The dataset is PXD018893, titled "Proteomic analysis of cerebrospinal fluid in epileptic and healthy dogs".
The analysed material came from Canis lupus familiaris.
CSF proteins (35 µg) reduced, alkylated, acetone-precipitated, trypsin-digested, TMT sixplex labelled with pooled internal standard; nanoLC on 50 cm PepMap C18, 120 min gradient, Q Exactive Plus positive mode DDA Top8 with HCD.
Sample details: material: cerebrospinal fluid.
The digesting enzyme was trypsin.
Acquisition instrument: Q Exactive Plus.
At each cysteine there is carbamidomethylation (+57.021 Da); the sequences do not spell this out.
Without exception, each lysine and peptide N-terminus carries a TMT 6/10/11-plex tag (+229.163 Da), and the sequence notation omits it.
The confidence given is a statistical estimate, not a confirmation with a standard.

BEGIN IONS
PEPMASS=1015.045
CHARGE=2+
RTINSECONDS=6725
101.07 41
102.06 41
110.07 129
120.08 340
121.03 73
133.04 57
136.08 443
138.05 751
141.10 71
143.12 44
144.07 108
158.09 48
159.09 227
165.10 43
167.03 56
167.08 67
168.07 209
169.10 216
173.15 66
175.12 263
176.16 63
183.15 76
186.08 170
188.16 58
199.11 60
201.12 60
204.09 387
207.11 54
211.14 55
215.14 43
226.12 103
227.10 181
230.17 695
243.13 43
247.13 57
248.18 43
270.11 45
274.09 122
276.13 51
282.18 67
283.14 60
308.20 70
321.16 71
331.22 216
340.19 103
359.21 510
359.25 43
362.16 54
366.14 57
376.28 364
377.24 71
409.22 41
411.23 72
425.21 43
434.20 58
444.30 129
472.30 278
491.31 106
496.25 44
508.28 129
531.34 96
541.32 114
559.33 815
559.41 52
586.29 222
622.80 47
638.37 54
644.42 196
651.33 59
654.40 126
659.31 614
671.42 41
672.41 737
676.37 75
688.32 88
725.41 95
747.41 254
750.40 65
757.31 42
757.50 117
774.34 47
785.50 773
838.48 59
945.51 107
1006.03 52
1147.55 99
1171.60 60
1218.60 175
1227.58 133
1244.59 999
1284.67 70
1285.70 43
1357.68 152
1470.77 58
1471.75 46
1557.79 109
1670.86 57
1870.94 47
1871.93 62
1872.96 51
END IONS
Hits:
- ELSLLPPLYDYSAYR (confidence 99%)
Modifications: only the fixed ones
Theoretical neutral mass: 2028.0771 Da
Bonds covered: 11 of 14
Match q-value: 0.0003
Precursor neutral mass: 2028.075 Da
Assignments:
- 175.12: y1
- 409.22: y3
- 496.25: y4
- 659.31: y5
- 774.34: y6
- 1147.55: y9
- 1244.59: y10
- 622.80: y10(2+)
- 1357.68: y11
- 1470.77: y12
- 1557.79: y13
- 359.21: b1
- 472.30: b2
- 559.33: b3
- 672.41: b4
- 785.50: b5
- 158.09: y1-NH3
- 321.16: y2-NH3
- 757.31: y6-NH3
- 1227.58: y10-NH3
- 541.32: b3-H2O
- 654.40: b4-H2O
- 331.22: a1
- 444.30: a2
- 531.34: a3
- 644.42: a4
- 757.50: a5
- 1006.03: parent-H2O(2+)
- 183.15: internal LP-CO
- 201.12: internal LS
- 211.14: internal LP
- 308.20: internal LPP
- 586.29: internal PPLYD
- 102.06: imm(E)
- 136.08: imm(Y)
- 230.17: intact tag